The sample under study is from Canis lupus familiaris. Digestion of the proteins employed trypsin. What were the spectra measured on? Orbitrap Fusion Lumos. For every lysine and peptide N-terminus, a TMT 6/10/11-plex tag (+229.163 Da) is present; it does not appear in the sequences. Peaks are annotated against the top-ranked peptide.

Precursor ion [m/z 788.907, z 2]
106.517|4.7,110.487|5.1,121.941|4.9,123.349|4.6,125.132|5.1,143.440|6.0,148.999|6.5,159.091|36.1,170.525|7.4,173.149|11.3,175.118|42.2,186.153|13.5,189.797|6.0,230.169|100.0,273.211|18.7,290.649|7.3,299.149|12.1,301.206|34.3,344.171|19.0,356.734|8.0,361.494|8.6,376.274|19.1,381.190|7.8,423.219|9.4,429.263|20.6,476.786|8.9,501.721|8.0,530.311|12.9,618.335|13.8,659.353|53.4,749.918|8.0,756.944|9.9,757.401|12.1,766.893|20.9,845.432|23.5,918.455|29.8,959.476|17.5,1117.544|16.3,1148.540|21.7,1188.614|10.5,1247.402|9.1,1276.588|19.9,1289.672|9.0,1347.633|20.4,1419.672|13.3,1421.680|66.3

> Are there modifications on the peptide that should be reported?
No modification to report.

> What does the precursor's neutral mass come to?
1575.799 Da, calculated as (m/z − 1.00728) × 2.

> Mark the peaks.
  175.118 y1 +R
  618.335 y5
  918.455 y7 +WN
  1148.540 y9 +TE
  301.206 b1 +A
  429.263 b2 +Q
  530.311 b3 +T
  659.353 b4 +E
  845.432 b5 +W
  959.476 b6 +N
  1117.544 b8 +TG
  344.171 y2-NH3
  273.211 a1
  159.091 immonium W
  230.169 intact tag

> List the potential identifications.
AQTEWNTGVWR
Conf.: 99%
Lower-ranked matches: none in contention

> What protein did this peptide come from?
Secretory carrier-associated membrane protein (SCAMP4, A0A8C0RHJ5), residues 444 to 454.

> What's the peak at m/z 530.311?
m/z 530.311 represents b3, namely the first 3 residues (AQT), charge 1+.